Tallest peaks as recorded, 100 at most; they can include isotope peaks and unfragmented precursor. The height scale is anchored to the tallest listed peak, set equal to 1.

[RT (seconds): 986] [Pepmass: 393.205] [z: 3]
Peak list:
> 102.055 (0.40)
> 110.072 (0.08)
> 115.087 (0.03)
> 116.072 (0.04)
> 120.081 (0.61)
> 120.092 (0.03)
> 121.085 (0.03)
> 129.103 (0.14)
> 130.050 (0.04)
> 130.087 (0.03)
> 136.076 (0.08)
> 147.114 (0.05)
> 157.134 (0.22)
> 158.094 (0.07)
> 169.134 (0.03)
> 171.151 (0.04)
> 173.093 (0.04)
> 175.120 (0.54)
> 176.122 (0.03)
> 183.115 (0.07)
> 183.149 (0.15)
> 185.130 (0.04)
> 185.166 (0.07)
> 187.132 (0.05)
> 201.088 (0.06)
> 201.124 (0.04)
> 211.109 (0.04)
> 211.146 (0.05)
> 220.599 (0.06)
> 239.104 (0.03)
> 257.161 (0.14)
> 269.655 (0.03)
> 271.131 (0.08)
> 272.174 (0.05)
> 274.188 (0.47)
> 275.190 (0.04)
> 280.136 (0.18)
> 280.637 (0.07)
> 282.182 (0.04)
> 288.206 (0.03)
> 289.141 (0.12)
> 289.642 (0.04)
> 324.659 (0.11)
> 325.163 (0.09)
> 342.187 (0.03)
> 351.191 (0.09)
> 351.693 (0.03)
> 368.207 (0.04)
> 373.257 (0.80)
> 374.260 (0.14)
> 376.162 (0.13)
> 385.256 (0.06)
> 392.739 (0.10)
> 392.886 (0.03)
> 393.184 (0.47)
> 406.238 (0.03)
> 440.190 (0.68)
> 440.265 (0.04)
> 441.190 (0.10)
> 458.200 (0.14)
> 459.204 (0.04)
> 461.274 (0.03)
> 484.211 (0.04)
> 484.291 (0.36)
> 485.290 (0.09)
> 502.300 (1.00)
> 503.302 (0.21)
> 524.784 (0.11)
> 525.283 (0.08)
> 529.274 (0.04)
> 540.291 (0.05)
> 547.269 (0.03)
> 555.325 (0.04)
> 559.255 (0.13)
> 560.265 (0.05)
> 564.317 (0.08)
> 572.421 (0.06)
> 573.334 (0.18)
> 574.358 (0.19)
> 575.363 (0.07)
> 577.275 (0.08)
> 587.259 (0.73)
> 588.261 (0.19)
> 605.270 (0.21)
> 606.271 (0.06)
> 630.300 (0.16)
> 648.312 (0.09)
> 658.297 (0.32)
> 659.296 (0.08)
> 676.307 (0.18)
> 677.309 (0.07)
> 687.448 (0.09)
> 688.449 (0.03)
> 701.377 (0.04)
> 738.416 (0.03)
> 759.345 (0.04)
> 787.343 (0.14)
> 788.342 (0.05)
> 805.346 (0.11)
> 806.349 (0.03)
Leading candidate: EGRDFAEVVR (99%)
Modifications: none
Formula: C50H80N16O17
Theoretical neutral mass: 1176.5887 Da
Intensity explained: 67%
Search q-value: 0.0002
Source protein: Probable transaldolase (tal, A0A1M6KCQ2)
Protein positions: 35-44
Measured neutral mass: 1176.593 Da
Ions assigned: [(502.300, "y4"), (373.257, "y3"), (587.259, "b5-H2O"), (440.190, "b4-H2O"), (120.081, "F immonium"), (175.120, "y1"), (274.188, "y2"), (102.055, "a1"), (484.291, "y4-H2O"), (658.297, "b6-H2O"), (605.270, "b5"), (503.302, "y4 13C"), (588.261, "b5-H2O 13C"), (676.307, "b6"), (573.334, "y5"), (257.161, "y2-NH3"), (458.200, "b4"), (787.343, "b7-H2O"), (374.260, "y3 13C"), (805.346, "b7"), (524.784, "y9^2+"), (441.190, "b4-H2O 13C"), (648.312, "a6"), (485.290, "y4-H2O 13C"), (577.275, "a5"), (525.283, "y9^2+ 13C"), (659.296, "b6-H2O 13C"), (158.094, "y1-NH3"), (677.309, "b6 13C"), (606.271, "b5 13C"), (201.088, "internal AE"), (220.599, "b4-H2O^2+"), (788.342, "b7-H2O 13C"), (187.132, "y3^2+"), (173.093, "internal AE-CO"), (275.190, "y2 13C"), (555.325, "y5-H2O"), (459.204, "b4 13C"), (806.349, "b7 13C"), (121.085, "F immonium 13C"), (176.122, "y1 13C")]

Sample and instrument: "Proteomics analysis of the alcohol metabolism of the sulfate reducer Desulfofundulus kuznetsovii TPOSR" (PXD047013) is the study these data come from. Biological source: Desulfofundulus sp. TPOSR. The study asks which enzymes a newly isolated thermophilic sulfate reducer uses to oxidise methanol, since its methyl transferase operon is incomplete. Cells were grown with sulfate and methanol, ethanol or lactate as electron donor, in medium with or without cobalt and vitamin B12, and whole-cell proteomes were compared by label-free quantification. Sample details: strain: TPOSR (DSM 110707); genome: GCF_011393055.1; material: cells; treatment: lactate (20 mM) as electron donor; time: mid-exponential phase. The enzyme used for digestion was trypsin. For these measurements the instrument was Orbitrap Exploris 480 and fragmentation was done by HCD.